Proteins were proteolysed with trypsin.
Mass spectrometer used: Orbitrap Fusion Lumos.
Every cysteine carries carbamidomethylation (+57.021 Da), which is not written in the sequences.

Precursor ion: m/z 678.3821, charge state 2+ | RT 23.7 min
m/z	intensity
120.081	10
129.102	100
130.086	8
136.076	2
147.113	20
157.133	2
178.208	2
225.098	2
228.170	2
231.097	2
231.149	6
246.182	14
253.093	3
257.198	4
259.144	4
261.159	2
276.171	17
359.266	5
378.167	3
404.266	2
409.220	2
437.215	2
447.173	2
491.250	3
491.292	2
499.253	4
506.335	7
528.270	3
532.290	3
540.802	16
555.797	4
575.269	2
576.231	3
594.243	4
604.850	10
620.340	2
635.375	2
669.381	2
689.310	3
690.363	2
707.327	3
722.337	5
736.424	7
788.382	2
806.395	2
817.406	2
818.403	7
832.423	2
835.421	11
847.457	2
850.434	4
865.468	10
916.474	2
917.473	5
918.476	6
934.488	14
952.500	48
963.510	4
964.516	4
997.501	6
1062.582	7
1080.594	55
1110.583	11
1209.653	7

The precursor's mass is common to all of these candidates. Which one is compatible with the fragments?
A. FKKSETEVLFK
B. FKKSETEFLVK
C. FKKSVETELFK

B
Matching b and y ions: 16 for A, 20 for B and 11 for C.

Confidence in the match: near certain
Ion assignments: 147.113 -> y1 | 246.182 -> y2 | 359.266 -> y3 | 506.335 -> y4 | 635.375 -> y5 | 736.424 -> y6 | 865.468 -> y7 | 952.500 -> y8 | 1080.594 -> y9 | 540.802 -> y9++ | 604.850 -> y10++ | 276.171 -> b2 | 404.266 -> b3 | 620.340 -> b5 | 850.434 -> b7 | 997.501 -> b8 | 499.253 -> b8++ | 1110.583 -> b9 | 555.797 -> b9++ | 1209.653 -> b10 | 129.102 -> y1-H2O | 130.086 -> y1-NH3 | 228.170 -> y2-H2O | 847.457 -> y7-H2O | 934.488 -> y8-H2O | 1062.582 -> y9-H2O | 532.290 -> y9-NH3++ | 259.144 -> b2-NH3 | 832.423 -> b7-H2O | 669.381 -> precursor-H2O++ | 231.097 -> internal-ET | 257.198 -> internal-KK | 261.159 -> internal-FL | 378.167 -> internal-TEF | 447.173 -> internal-SETE | 491.250 -> internal-TEFL | 120.081 -> immonium F